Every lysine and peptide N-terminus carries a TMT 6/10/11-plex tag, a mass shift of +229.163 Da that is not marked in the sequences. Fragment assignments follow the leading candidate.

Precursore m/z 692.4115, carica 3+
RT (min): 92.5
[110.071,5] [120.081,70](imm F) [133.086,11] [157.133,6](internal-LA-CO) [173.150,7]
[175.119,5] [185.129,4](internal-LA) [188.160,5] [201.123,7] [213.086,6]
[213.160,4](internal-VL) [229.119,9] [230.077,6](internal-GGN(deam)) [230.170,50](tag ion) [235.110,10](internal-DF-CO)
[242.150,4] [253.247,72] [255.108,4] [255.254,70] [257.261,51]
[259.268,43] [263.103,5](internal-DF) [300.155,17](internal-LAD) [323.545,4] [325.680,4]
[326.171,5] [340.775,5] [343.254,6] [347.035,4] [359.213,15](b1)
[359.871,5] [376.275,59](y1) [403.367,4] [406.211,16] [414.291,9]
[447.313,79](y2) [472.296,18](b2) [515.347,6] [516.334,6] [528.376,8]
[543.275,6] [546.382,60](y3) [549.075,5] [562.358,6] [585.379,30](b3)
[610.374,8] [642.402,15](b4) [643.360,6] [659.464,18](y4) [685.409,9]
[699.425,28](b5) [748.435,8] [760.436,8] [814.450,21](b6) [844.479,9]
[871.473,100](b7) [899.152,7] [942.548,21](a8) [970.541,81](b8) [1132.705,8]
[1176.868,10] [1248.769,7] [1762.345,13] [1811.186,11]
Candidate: ELLGGN(deam)GVLADFLVAK
Conf.: 0.99
PTMs: deamidation on N6 | Elemental formula: C90[13C]8H161N19[15N]2O27 | Precursor error: +2.3 ppm | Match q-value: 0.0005 | Measured neutral mass: 2074.213 Da

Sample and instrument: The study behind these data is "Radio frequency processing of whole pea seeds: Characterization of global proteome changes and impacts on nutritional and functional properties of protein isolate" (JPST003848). The sample originates from Lathyrus oleraceus subsp. oleraceus. The sample: material: seed protein isolate. Protease for the digest: trypsin. Acquired on Q Exactive.